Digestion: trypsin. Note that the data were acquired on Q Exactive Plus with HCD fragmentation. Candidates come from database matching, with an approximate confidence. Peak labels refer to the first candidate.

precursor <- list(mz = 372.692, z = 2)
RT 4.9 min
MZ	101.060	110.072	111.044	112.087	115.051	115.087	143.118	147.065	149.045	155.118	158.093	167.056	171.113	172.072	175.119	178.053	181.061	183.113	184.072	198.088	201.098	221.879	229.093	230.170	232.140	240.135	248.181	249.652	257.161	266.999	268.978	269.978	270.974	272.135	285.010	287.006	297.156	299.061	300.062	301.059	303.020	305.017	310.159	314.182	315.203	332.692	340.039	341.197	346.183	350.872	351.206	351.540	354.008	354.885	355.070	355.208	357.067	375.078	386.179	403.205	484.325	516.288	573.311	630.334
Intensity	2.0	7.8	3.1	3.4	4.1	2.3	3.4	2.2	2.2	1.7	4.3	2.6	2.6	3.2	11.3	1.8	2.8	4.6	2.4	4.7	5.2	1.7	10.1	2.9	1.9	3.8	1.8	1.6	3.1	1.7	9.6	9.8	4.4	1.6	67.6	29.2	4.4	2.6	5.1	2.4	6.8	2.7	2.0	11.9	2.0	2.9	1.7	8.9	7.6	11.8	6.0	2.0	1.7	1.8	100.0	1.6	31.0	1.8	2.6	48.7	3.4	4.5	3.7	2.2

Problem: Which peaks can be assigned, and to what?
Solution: 175.12 y1, 232.14 y2, 346.18 y4, 403.21 y5, 516.29 y6, 573.31 y7, 630.33 y8, 115.05 b2, 172.07 b3, 229.09 b4, 158.09 y1-17, 272.14 y3-17, 386.18 y5-17, 201.10 a4, 112.09 Imm-R-17

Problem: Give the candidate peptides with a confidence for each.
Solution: GGGGLGGGGR (99%)

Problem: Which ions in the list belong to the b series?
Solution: b2, b3 and b4.